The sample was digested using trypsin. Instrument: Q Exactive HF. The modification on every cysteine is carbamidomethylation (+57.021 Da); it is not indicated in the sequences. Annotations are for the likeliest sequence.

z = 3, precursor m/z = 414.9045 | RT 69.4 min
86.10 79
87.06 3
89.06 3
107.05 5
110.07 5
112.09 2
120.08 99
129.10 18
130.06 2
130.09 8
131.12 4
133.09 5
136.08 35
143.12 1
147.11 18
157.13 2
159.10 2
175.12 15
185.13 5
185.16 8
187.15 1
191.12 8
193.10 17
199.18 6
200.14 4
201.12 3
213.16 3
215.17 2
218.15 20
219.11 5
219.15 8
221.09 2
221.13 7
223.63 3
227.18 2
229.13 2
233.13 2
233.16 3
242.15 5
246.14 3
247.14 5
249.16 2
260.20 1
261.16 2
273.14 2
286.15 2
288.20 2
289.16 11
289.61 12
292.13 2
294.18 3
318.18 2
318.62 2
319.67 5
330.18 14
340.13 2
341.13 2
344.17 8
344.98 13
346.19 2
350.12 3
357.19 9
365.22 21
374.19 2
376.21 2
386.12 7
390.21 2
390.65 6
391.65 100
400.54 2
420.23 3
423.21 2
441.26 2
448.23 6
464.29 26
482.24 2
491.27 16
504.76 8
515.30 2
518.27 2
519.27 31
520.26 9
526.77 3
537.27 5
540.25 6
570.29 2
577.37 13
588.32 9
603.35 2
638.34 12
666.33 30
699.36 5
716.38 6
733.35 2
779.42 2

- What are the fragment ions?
  147.11 y1+ +K, 218.15 y2+ +A, 365.22 y3+ +F, 464.29 y4+ +V, 577.37 y5+ +I, 448.23 b4+, 519.27 b5+ +A, 666.33 b6+ +F, 779.42 b7+ +I, 390.21 b7++, 129.10 y1-H2O+, 130.09 y1-NH3+, 200.14 y2-H2O+, 201.12 y2-NH3+, 420.23 a4+, 491.27 a5+, 638.34 a6+, 185.16 internal-IV-CO, 191.12 internal-FA-CO, 213.16 internal-IV, 219.11 internal-FA, 219.15 internal-VF-CO, 233.16 internal-FI-CO, 247.14 internal-VF, 261.16 internal-FI, 318.18 internal-VFA, 86.10 imm(L/I), 112.09 imm(R-NH3), 120.08 imm(F)

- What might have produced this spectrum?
  SRGFAFIVFAK (almost certain)

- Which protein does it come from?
  RRM domain-containing protein (100120768, A0A7M7LRB5), residues 96 to 106.